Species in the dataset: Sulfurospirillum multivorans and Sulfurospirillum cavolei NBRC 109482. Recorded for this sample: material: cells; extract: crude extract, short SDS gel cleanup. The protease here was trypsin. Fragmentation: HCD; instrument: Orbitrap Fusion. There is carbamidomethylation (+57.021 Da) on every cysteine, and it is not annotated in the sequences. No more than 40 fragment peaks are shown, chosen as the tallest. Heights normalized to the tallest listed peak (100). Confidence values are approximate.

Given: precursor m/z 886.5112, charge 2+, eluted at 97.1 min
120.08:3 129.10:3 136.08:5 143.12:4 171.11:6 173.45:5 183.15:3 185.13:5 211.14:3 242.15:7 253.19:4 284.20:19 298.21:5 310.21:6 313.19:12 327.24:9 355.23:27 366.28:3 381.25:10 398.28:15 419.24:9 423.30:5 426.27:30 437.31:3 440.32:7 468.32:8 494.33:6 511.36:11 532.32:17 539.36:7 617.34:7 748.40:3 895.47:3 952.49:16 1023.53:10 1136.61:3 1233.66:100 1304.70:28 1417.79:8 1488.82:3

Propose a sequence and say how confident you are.
GILALAPLAGFTDLPFR (99%)

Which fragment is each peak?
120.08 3 Imm-F
129.10 3 unassigned
136.08 5 unassigned
143.12 4 a2+
171.11 6 b2+
173.45 5 unassigned
183.15 3 int. PL-CO
185.13 5 int. LA
211.14 3 int. PL
242.15 7 int. LAG
253.19 4 unassigned
284.20 19 b3+
298.21 5 int. ILA
310.21 6 unassigned
313.19 12 unassigned
327.24 9 a4+
355.23 27 b4+
366.28 3 unassigned
381.25 10 unassigned
398.28 15 unassigned
419.24 9 y3+
423.30 5 unassigned
426.27 30 unassigned
437.31 3 unassigned
440.32 7 a5+
468.32 8 b5+
494.33 6 unassigned
511.36 11 a6+
532.32 17 y4+
539.36 7 b6+
617.34 7 y11++
748.40 3 y6+
895.47 3 y7+
952.49 16 y8+
1023.53 10 y9+
1136.61 3 y10+
1233.66 100 y11+
1304.70 28 y12+
1417.79 8 y13+
1488.82 3 y14+

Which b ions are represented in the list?
b2, b3, b4, b5 and b6.

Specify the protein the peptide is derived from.
tRNA-dihydrouridine synthase (CFH80_05360, A0A2D3WF66, Sulfurospirillum cavolei), residues 10 to 26; the same sequence is also encoded elsewhere (other genes: 1).

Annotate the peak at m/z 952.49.
m/z 952.49 is due to y8+, that is, the last 8 residues (GFTDLPFR), charge 1+.

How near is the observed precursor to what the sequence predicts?
Computed m/z 886.5089, giving +2.6 ppm error.